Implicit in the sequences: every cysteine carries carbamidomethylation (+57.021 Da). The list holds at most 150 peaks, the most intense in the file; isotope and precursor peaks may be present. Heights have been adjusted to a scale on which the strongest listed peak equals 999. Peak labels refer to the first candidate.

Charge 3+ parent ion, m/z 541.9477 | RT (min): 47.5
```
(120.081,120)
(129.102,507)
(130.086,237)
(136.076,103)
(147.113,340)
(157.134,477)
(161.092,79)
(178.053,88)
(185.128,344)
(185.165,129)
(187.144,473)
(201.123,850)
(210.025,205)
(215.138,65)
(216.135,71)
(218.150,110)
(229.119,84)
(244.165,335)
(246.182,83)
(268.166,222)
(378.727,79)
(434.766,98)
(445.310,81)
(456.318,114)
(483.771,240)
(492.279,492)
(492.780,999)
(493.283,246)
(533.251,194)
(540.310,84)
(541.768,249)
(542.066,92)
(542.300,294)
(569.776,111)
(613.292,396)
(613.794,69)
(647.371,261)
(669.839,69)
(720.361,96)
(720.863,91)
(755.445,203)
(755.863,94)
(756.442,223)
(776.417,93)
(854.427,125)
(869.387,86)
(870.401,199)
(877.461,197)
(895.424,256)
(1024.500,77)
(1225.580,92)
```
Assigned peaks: y1-18 (129.102); y1-17 (130.086); y1 (147.113); a2 (157.134); b2 (185.128); int TL-28 (187.144); y2-17 (201.123); int TL (215.138); y2 (218.150); b3-18 (268.166); y4 (445.310); y10^2 (569.776); y11^2 (613.292); y11^2 isotope (613.794); y6 (647.371); y12^2 (669.839); y13^2 (720.361); y13^2 isotope (720.863); y14^2 (755.863); y7 (776.417); y8 (877.461); y9 (1024.500); y11 (1225.580)
Candidates:
  IATLSNM(+15.99)TESDKVAK - 0.99
PTMs: oxidation on M7 | Elemental formula: C67H118N18O26S | Monoisotopic mass: 1622.8185 Da | Error: +1.7 ppm | Share of listed intensity explained: 49% | Bonds covered: 12 of 14 | Measured neutral mass: 1622.821 Da | Order taken from the database: S10-D11, K12-V13

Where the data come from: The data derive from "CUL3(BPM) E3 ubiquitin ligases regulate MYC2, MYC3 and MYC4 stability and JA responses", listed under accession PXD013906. Sample: Arabidopsis thaliana. Recorded for this sample: material: seedlings; genotype: 35S:GFP-BPM6 overexpression; extract: co-immunoprecipitation. Proteins were cut into peptides with trypsin. Source instrument: Q Exactive.